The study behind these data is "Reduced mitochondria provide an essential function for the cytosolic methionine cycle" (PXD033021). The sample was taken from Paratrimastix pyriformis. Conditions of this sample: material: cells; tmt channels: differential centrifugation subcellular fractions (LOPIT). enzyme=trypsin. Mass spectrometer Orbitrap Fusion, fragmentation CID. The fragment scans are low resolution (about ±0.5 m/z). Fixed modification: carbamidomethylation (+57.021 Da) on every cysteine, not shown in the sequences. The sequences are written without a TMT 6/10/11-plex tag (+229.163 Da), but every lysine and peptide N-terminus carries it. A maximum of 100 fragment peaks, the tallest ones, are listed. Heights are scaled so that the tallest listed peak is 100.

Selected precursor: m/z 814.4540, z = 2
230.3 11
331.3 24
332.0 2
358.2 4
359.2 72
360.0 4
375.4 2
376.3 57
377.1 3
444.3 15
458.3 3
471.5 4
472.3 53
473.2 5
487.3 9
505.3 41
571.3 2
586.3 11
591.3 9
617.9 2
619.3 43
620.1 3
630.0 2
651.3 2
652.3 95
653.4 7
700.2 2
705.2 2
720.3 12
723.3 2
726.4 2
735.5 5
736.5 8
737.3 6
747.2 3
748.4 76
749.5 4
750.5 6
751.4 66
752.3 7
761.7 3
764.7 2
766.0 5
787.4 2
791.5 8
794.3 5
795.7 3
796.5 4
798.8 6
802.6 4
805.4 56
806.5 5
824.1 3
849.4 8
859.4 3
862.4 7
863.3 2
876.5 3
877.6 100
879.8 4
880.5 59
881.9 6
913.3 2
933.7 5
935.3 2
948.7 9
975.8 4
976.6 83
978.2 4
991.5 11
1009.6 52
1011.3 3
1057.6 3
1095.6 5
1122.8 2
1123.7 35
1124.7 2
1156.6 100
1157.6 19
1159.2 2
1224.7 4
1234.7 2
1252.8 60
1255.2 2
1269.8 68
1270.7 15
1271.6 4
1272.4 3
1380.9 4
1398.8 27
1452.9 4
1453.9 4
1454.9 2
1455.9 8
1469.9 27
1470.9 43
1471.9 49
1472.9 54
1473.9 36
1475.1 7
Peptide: EIFEEVFEK
Est. probability: 0.99
Modifications: only the fixed ones
Elemental formula: C71[13C]8H120N12[15N]2O22
Calculated monoisotopic mass: 1626.8911 Da
Neutral mass: 1626.893 Da
Marked peaks: 877.6 b5; 1156.6 y7; 652.3 y3; 976.6 b6; 748.4 b4; 359.2 b1; 1269.8 y8; 751.4 y4; 1252.8 b8; 880.5 y5; 376.3 y1; 805.4 parent-H2O²⁺; 472.3 b2; 1009.6 y6; 619.3 b3; 505.3 y2; 1123.7 b7; 331.3 a1; 1157.6 y7+i; 444.3 a2; 1270.7 y8+i; 720.3 a4; 991.5 y6-H2O; 591.3 a3; 487.3 y2-H2O; 849.4 a5; 752.3 y4+i; 653.4 y3+i; 1095.6 a7; 473.2 b2+i; 749.5 b4+i; 358.2 y1-H2O; 859.4 b5-H2O; 1124.7 b7+i; 1234.7 b8-H2O